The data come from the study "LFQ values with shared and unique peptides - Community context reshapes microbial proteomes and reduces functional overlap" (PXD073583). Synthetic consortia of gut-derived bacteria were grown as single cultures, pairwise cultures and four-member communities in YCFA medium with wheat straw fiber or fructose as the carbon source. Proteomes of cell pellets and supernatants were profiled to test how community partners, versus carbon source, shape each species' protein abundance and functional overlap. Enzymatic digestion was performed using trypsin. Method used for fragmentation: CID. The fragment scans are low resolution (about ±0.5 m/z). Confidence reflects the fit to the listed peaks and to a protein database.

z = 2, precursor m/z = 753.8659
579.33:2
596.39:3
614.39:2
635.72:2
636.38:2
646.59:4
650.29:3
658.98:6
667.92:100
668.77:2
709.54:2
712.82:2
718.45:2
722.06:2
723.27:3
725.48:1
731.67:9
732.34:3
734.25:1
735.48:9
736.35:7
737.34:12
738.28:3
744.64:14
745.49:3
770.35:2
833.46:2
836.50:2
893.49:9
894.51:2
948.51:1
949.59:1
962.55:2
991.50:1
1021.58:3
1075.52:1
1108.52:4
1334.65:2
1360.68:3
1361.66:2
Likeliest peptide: ATPESQGVSAM[+15.9949]WVK
Posterior probability: 99%
Modifications: oxidation on M11; Theoretical neutral mass: 1505.7184 Da; Mass error: -0.8 ppm; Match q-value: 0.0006; Neutral mass: 1505.717 Da; Order not fixed by the main ion series: P3-E4, G7-V8, W12-V13
Annotated peaks:
579.33 y4
650.29 y5
737.34 y6
893.49 y8
1021.58 y9
1108.52 y10
667.92 y12^2
718.45 y13^2
614.39 b6
770.35 b8
1075.52 b11
1360.68 b13
658.98 y12-H2O^2
596.39 b6-H2O
744.64 parent-H2O^2
738.28 y6+i
894.51 y8+i
1361.66 b13+i